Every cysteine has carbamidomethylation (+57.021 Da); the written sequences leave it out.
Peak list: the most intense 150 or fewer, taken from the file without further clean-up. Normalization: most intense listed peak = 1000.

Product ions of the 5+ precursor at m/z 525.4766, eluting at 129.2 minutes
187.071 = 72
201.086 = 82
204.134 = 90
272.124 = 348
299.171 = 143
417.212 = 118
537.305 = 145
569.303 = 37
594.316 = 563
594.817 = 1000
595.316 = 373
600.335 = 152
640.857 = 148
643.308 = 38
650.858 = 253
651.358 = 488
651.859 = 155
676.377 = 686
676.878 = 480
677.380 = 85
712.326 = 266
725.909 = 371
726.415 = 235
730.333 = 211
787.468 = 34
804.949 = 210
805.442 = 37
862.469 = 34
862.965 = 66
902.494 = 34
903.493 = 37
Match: APTFPESVADGTVATWHKKPGEAVK [0.90]
Modifications: none
Calculated monoisotopic mass: 2622.3442 Da
Mass error: +0.9 ppm
Intensity explained: 44%
Bond coverage: 9 of 24
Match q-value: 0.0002
Protein: Dihydrolipoyllysine-residue succinyltransferase component of 2-oxoglutarate dehydrogenase complex (sucB, Q88FB0)
Residues: 7-31
Taxon: Pseudomonas putida
Residues whose order the peaks leave open: A1-F4, P5-E6, V8-A9, G11-T12, T15-K19, P20-K25
Fragment matches: {"676.38": "y12²⁺", "676.88": "y12²⁺ 13C", "725.91": "y13²⁺", "712.33": "b7-H2O", "726.42": "y13²⁺ 13C", "730.33": "b7", "804.95": "y15²⁺", "600.34": "y6", "640.86": "y11²⁺", "417.21": "b4", "677.38": "y12²⁺ 13C2", "862.97": "y16²⁺ 13C", "643.31": "b6", "862.47": "y16²⁺"}

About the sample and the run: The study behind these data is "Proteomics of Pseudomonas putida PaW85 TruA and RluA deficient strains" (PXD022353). Material from Pseudomonas putida KT2440 was analysed. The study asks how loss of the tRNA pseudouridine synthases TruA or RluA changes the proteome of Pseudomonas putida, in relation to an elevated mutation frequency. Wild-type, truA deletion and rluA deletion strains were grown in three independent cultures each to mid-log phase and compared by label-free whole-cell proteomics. Sample conditions: strain: PaW85 (KT2440 isogenic); material: whole cells; genotype: truA deletion; medium: M9 glucose + casamino acids; time: mid-log phase. Digestion: trypsin. Spectra were acquired on LTQ Orbitrap XL.